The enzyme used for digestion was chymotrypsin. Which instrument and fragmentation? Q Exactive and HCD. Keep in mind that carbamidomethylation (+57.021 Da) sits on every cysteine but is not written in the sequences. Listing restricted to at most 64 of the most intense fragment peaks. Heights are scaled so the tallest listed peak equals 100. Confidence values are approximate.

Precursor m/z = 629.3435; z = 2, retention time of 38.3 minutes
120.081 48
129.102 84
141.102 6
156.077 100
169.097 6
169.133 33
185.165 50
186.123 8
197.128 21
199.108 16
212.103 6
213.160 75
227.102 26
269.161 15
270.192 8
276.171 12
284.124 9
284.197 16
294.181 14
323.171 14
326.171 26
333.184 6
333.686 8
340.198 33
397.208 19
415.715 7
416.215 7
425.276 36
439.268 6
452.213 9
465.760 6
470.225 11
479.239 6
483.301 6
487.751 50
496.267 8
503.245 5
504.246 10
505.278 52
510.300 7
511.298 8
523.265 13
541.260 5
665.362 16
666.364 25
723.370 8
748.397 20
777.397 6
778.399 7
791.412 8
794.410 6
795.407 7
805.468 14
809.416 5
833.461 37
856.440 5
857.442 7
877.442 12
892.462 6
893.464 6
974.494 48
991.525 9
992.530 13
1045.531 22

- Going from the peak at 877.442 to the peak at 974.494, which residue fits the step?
  Peak-to-peak difference 97.052; matches proline (P), residue mass 97.053.

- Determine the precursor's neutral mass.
  Result 1256.672 Da; calc: (m/z − 1.00728) × 2.

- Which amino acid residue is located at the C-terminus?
  That is phenylalanine (F).

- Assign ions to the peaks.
  y2+ at 294.181, y4+ at 505.278, y7+ at 748.397, y8+ at 877.442, y9+ at 974.494, y9++ at 487.751, y10+ at 1045.531, y10++ at 523.265, b2+ at 213.160, b3+ at 284.197, y2-H2O+ at 276.171, y9-NH3++ at 479.239, a2+ at 185.165, int PEG at 284.124, int PNK at 340.198, int VPNK at 439.268, int PEGSV at 470.225, immonium F at 120.081

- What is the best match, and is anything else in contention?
  VLAPEGSVPNKF
Posterior probability: 99%

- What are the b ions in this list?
  b2 and b3.

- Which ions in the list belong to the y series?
  y2, y4, y7, y8, y9 and y10.

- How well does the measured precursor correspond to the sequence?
  The mass error is -3.2 ppm, as the calculated m/z is 629.3455.